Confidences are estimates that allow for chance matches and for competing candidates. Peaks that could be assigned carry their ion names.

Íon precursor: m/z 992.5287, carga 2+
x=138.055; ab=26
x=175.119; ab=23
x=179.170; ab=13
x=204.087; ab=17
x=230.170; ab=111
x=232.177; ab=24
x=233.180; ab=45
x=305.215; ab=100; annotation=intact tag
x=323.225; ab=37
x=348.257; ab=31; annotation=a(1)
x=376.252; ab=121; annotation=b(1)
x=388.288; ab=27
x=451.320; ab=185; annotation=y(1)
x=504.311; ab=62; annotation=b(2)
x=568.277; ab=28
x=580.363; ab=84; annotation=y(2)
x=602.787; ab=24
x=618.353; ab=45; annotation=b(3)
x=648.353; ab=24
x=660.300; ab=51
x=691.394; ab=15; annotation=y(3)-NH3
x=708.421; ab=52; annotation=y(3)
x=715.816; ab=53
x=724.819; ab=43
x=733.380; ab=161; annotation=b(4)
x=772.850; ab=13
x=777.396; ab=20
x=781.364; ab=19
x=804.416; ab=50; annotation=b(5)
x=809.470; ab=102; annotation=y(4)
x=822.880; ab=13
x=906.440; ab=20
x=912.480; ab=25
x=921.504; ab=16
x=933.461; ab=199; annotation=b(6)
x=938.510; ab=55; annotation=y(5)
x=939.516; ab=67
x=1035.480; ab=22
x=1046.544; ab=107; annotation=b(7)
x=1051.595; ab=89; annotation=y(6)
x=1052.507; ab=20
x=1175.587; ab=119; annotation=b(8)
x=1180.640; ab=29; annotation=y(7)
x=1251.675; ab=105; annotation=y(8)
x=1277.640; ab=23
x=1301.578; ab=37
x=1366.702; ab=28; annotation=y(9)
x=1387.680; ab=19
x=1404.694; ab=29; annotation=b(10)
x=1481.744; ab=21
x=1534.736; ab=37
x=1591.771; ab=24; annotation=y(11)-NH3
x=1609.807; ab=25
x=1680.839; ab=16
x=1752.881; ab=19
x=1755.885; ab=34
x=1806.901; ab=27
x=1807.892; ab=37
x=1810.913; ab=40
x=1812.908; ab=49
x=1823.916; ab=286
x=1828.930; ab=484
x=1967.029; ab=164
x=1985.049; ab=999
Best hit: (tmtpro)-AQNDAEIETQEK(tmtpro) - high, 99%
Theoretical neutral mass: 1983.0406 Da
Matched intensity: 37%
Backbone bonds with an ion: 11 of 11
Source protein: Cytoplasmic dynein 1 intermediate chain 1 (LOC103063723, A0A9F2NIQ5)
Taxon: Python bivittatus
Stretches of unproven order: none

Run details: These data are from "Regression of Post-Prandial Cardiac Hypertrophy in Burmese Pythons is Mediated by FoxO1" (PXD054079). The material is from Python bivittatus. The proteins were cleaved with trypsin. For these measurements the instrument was Q Exactive HF-X. Peaks come from MaxQuant's processed lists, in which most multiply charged fragments are given as 1+.